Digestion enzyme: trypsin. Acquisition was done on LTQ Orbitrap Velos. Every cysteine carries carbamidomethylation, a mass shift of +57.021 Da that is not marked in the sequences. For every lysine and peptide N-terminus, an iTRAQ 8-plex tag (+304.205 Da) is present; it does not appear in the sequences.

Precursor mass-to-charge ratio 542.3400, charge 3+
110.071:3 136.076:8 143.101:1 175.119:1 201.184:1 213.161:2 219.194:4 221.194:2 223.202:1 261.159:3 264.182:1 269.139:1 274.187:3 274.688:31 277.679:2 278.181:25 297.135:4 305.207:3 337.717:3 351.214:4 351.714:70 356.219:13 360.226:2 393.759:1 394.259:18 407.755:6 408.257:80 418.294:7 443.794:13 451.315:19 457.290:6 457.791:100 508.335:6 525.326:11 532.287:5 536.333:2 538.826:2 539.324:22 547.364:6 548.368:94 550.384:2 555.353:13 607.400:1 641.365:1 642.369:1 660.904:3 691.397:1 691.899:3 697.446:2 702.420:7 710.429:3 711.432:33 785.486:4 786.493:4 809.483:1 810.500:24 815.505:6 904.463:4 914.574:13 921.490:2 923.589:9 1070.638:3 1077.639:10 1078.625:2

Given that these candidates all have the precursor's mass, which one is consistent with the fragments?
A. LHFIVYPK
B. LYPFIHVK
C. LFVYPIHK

Final answer: A, LHFIVYPK. In terms of matched b and y ions, the counts are 18 for A, 3 for B and 2 for C.

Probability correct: 0.99
Peak identities: 457.791: b5(2+) | 548.368: y2 | 408.257: b4(2+) | 351.714: b3(2+) | 711.432: y3 | 274.688: y2(2+) | 278.181: b2(2+) | 810.500: y4 | 539.324: b6(2+) | 451.315: y1 | 914.574: b5 | 356.219: y3(2+) | 555.353: b2 | 1077.639: b6 | 923.589: y5 | 136.076: immonium Y | 418.294: b1 | 702.420: b3 | 815.505: b4 | 110.071: immonium H | 261.159: internal FI | 213.161: internal IV | 360.226: internal FIV | 536.333: p-18(3+)